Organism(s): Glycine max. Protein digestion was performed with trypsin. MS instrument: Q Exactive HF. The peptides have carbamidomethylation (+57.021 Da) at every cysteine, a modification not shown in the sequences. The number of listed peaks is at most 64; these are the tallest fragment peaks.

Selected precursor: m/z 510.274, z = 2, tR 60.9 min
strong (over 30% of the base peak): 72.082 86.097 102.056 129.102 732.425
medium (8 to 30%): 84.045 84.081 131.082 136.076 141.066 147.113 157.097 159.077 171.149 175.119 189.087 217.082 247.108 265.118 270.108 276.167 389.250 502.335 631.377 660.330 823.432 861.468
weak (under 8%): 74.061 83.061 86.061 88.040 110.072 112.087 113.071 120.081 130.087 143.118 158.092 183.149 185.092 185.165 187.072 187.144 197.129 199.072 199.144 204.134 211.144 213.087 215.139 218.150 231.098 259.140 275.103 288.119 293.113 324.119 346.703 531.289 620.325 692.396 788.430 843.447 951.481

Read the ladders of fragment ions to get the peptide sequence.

Charge 2+ and m/z 510.274 put the neutral mass of the precursor at 1018.533 Da.

The y series is read from the C-terminus and starts from water plus a proton (19.018):
y1 175.119: +156.101 = R
y2 276.167: +101.048 = T
y3 389.250: +113.083 = L/I
y4 502.335: +113.085 = L/I
y5 631.377: +129.042 = E
y6 732.425: +101.048 = T
y7 861.468: +129.043 = E
How far from the last y ion to MH+? 158.07 = a gap that may be A + S, or G + T (this step gives no order)

Reading from the N-terminal end, the b series starts at a proton (1.007):
b2 159.077: +158.070 = a gap that may be A + S, or G + T (this step gives no order)
b3 288.119: +129.042 = E

Partial sequence: <158.070>ETELLTR. Read L as L or I.

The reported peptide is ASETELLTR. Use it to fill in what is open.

158.070 = AS (calculated 158.069)
Its calculated mass is 1018.529 Da, and the precursor gives 1018.533.

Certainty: 0.99
Fragment ions: y1 = 175.12, y2 = 276.17, y3 = 389.25, y4 = 502.34, y5 = 631.38, y6 = 732.43, y7 = 861.47, b2 = 159.08, b3 = 288.12, y1-17 = 158.09, y2-17 = 259.14, b2-18 = 141.07, b3-18 = 270.11, a2 = 131.08, T immonium = 74.06, E-18 immonium = 84.05, L/I immonium = 86.10, E immonium = 102.06, R-17 immonium = 112.09